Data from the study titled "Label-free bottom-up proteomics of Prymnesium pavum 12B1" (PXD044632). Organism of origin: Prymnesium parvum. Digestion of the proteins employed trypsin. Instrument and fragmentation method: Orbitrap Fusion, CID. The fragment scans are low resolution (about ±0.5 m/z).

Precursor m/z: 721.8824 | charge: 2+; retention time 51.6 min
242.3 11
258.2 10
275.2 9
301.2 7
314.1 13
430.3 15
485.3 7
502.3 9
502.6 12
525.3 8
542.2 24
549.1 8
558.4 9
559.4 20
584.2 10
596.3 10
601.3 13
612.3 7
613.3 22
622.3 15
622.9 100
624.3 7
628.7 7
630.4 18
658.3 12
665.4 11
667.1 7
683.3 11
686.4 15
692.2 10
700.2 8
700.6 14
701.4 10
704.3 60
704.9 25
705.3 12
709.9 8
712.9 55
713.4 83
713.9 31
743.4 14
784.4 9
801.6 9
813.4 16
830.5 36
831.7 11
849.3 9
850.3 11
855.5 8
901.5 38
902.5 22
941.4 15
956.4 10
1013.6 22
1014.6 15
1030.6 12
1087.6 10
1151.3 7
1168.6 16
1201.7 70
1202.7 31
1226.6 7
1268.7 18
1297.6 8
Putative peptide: LQNGEASLQNLQK (high, 99%)
Modifications: none | Molecular formula: C60H103N19O22 | Calculated mass: 1441.7525 Da | Precursor mass error: -1.6 ppm | Share of listed intensity explained: 45% | Protein match: Tetratricopeptide repeat protein 29 (AB1Y20_012235, A0AB34INY0) | Location: 261-273 | Species: Prymnesium parvum | Observed mass: 1441.750 Da | Stretches of unproven order: N10-L11, Q12-K13
Labelled peaks: 242.3 b2, 275.2 y2, 485.3 y4-NH3, 502.3 y4, 525.3 b5-NH3, 542.2 b5, 596.3 b6-NH3, 601.3 y11^2, 612.3 y5-H2O, 613.3 b6 or y5-NH3, 630.4 y5, 665.4 y12^2, 683.3 b7-NH3, 712.9 prec-H2O^2, 743.4 y6, 813.4 b8, 830.5 y7, 831.7 y7 isotope, 901.5 y8, 902.5 y8 isotope, 941.4 b9, 1030.6 y9, 1087.6 y10, 1168.6 b11, 1201.7 y11, 1202.7 y11 isotope, 1268.7 a12